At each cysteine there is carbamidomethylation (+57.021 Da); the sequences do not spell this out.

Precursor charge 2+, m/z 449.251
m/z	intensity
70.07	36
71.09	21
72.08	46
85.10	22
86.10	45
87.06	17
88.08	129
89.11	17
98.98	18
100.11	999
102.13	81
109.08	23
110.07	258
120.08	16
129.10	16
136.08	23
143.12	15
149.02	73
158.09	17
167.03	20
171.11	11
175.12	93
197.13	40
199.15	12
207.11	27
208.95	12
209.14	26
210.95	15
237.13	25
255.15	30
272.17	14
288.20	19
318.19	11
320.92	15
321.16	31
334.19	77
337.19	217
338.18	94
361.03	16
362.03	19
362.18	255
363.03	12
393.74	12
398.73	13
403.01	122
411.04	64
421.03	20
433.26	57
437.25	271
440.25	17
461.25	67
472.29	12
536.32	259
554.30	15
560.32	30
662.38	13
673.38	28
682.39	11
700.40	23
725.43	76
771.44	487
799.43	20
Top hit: [Gln->pyro-Glu]-QLHVVYR
Certainty: very high, 99%
Modified residues: cyclisation to pyroglutamate on the N-terminus | Molecular formula: C42H64N12O10 | Monoisotopic mass: 896.4868 Da | Intensity explained: 44% | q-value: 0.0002 | Neutral mass: 896.487 Da | Order not fixed by the main ion series: none
Peak identities: y3 at 437.25, y4 at 536.32, Imm-H at 110.07, b3 at 362.18, y5²⁺ at 337.19, y2 at 338.18, y1 at 175.12, a3 at 334.19, b4 at 461.25, a4 at 433.26, Imm-V at 72.08, Imm-L/I at 86.10, a2 at 197.13, y2-NH3 at 321.16, b5 at 560.32, y5 at 673.38, b2-H2O at 207.11, internal HV-CO at 209.14, internal HV at 237.13, Imm-Y at 136.08, precursor-H2O²⁺ at 440.25, y1-NH3 at 158.09, y6²⁺ at 393.74, internal VV at 199.15

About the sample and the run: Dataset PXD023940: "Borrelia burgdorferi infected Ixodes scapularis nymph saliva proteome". Experimental condition: organism: Ixodes scapularis; material: saliva. Enzyme: trypsin. MS/MS acquired on Q Exactive.